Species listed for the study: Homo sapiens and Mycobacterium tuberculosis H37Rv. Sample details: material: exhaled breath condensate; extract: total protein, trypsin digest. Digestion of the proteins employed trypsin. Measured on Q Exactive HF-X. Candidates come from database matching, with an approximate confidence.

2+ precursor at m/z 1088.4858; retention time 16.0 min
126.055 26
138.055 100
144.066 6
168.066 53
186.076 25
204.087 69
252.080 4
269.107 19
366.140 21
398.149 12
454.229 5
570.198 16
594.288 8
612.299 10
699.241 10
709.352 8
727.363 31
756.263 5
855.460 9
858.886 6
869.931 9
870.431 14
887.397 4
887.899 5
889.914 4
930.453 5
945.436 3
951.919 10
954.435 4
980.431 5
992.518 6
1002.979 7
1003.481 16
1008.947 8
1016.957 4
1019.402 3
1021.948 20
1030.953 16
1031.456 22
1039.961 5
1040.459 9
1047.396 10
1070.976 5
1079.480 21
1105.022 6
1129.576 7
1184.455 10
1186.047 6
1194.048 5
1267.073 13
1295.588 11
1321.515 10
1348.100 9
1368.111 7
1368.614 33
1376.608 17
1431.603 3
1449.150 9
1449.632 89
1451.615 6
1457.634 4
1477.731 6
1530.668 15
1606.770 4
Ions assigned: 269.107 b2; 398.149 b3; 454.229 internal PGLGE; 570.198 b5; 612.299 y7-H2O; 699.241 b6; 709.352 y8-H2O; 727.363 y8; 756.263 b7; 855.460 y9; 858.886 b16++; 887.397 b17++; 887.899 b17++ isotope; 889.914 y18++; 945.436 y19-H2O++; 951.919 b18++; 954.435 y19++; 980.431 b19++; 992.518 y10; 1019.402 a10; 1021.948 b20-H2O++; 1030.953 b20++; 1031.456 b20++ isotope; 1047.396 b10; 1079.480 precursor-H2O++; 1129.576 y11; 1184.455 b11; 1321.515 b12; 1431.603 b13-H2O; 1477.731 y15; 1606.770 y16
Rank 1: MHEGDEGPGHHHKPGLGEGTP - very high
Modified residues: none
Molecular formula: C91H134N30O31S
Explained intensity: 33%
Bonds covered: 14 of 20
Source protein: Protein S100-A9 (S100A9, P06702)
Location: 94-114
Taxon: Homo sapiens
Observed mass: 2174.957 Da
Order not shown by the fragments: M1-H2, G4-D5, P8-H10, P14-L16